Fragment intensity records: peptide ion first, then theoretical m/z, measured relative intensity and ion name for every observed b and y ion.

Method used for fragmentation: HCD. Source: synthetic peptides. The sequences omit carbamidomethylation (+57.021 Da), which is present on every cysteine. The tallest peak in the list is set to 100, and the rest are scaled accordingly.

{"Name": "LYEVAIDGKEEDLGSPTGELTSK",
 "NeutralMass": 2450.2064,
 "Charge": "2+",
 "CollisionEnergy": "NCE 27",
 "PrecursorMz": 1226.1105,
 "mz_array": [147.113,234.145,277.155,335.193,406.197,448.277,505.266,576.303,577.319,634.341,689.387,804.414,824.407,832.441,881.921,919.473,938.463,973.981,976.495,989.530,1002.476,1023.516,1088.037,1089.579,1118.573,1169.568,1204.606,1247.615,1333.648,1362.642,1462.691,1475.726,1590.786,1619.780,1647.807,1762.834,1817.880,1875.918,1946.955],
 "intensity_array": [4,14,19,33,42,36,21,72,16,16,42,50,14,90,11,28,17,51,59,19,7,52,36,82,18,13,49,21,33,57,51,27,12,42,100,61,8,27,16],
 "annotation": ["y1","y2","b2","y3","b3","y4","b4","b5","y5","y6","b6","b7","y16^2","y8","y17^2","y9","y18^2","y19^2","y10","b9","b19^2","y20^2","y21^2","y11","b10","y22^2","y12","b11","y13","b12","y14","b13","y15","b15","y16","y17","b17","y18","y19"]}

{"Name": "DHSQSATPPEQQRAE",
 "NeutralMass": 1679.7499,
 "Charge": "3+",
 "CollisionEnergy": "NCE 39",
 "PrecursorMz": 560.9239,
 "mz_array": [148.060,219.098,253.093,278.112,340.125,364.154,375.199,380.683,429.209,468.184,477.736,503.257,555.216,626.253,631.316,727.301,760.358,857.411,954.464],
 "intensity_array": [5,2,54,2,18,4,7,2,40,16,78,11,19,14,31,10,26,100,25],
 "annotation": ["y1","y2","b2","b5^2","b3","b7^2","y3","y6^2","y7^2","b4","y8^2","y4","b5","b6","y5","b7","y6","y7","y8"]}

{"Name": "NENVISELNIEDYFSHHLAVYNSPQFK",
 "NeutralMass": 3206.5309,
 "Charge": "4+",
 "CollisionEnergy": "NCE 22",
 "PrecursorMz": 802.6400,
 "mz_array": [244.093,358.136,457.204,570.288,732.357,764.389,770.371,808.066,851.080,880.091,883.431,917.785,950.808,976.968,982.499,988.822,1013.490,1031.837,1041.489,1098.031,1155.053,1211.595,1319.632,1376.174],
 "intensity_array": [46,21,33,8,4,4,6,6,10,52,8,100,23,8,4,62,2,4,17,8,6,4,8,2],
 "annotation": ["b2","b3","b4","b5","y18^3","y13^2","y19^3","y20^3","y21^3","y22^3","y7","y23^3","y24^3","y16^2","y8","y25^3","b9","y26^3","y17^2","y18^2","y19^2","y20^2","y22^2","y23^2"]}